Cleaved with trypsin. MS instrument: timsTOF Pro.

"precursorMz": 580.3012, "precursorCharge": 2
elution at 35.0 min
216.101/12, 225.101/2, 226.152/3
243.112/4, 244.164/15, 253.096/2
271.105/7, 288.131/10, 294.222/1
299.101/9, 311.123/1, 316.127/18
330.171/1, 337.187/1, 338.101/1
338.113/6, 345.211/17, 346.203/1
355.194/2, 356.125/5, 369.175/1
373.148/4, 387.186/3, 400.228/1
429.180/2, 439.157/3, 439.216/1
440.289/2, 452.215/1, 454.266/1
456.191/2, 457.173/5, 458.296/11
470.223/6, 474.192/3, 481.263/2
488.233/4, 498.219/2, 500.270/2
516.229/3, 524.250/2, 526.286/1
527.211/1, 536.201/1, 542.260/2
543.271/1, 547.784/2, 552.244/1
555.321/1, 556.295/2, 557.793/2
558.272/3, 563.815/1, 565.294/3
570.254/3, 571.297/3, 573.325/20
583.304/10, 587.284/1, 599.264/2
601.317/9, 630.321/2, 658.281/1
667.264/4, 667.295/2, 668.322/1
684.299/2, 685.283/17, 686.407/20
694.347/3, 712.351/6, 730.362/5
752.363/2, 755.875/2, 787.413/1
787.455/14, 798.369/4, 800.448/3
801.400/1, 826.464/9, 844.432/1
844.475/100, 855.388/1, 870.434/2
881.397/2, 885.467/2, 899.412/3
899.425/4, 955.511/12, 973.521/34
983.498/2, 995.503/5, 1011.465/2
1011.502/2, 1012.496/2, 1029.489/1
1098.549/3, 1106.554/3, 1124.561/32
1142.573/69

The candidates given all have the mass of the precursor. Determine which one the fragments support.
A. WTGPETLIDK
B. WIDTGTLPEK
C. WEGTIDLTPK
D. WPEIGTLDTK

WEGTIDLTPK, option C. b and y ions matched to peaks: 2 for A, 2 for B, 12 for C and 1 for D.

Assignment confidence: confident, 99%
Peak labels: 226.152 y2-H2O, 244.164 y2, 288.131 a2, 316.127 b2, 345.211 y3, 373.148 b3, 387.186 int(GTID), 440.289 y4-H2O, 456.191 b4-H2O, 458.296 y4, 474.192 b4, 555.321 y5-H2O, 556.295 y5-NH3, 571.297 p-H2O++, 573.325 y5, 587.284 b5, 684.299 b6-H2O, 686.407 y6, 787.455 y7, 826.464 y8-H2O, 844.475 y8, 955.511 y9-H2O, 973.521 y9, 995.503 b9-H2O